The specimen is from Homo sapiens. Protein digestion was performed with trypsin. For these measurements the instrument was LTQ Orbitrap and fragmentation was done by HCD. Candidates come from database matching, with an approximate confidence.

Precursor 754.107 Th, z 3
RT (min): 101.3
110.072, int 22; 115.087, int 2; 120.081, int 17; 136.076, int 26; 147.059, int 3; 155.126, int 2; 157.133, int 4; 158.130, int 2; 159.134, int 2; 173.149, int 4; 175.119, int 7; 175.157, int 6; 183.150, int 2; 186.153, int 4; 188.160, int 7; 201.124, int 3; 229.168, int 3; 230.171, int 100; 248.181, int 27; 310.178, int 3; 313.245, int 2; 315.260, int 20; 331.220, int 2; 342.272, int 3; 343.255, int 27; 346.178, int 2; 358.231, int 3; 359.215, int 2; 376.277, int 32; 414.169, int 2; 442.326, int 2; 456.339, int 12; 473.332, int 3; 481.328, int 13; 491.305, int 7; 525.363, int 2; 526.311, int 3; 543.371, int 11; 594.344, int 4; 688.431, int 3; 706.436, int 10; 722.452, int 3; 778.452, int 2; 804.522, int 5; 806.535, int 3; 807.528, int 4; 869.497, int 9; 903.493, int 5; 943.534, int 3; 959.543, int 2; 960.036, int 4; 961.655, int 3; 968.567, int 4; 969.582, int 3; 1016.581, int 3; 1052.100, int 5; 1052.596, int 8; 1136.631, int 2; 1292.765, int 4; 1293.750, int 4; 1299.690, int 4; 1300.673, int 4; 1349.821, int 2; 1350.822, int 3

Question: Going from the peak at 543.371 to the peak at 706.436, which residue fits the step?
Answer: The step is 163.065; tyrosine (Y) has residue mass 163.063 and matches it.

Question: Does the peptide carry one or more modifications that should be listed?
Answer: Yes, record a TMT 6/10/11-plex tag on the N-terminus, a TMT 6/10/11-plex tag on K11 and a TMT 6/10/11-plex tag on K13.

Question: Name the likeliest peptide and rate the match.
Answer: [TMT6plex]-IISYYVSEDLK[TMT6plex]DK[TMT6plex] [99%]

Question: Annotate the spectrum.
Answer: 230.171: intact tag, 376.277: y1, 343.255: b1, 136.076: immonium Y, 315.260: a1, 481.328: y4²⁺, 456.339: b2, 543.371: b3, 706.436: b4, 869.497: b5, 491.305: y2, 968.567: b6, 1292.765: y7, 688.431: b4-H2O, 961.655: y4, 959.543: y12²⁺, 525.363: b3-H2O, 414.169: SYY internal

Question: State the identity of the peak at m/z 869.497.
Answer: The ion at m/z 869.497 is b5, corresponding to the first 5 residues (IISYY), charge 1+.

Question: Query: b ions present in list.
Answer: b1, b2, b3, b4, b5 and b6.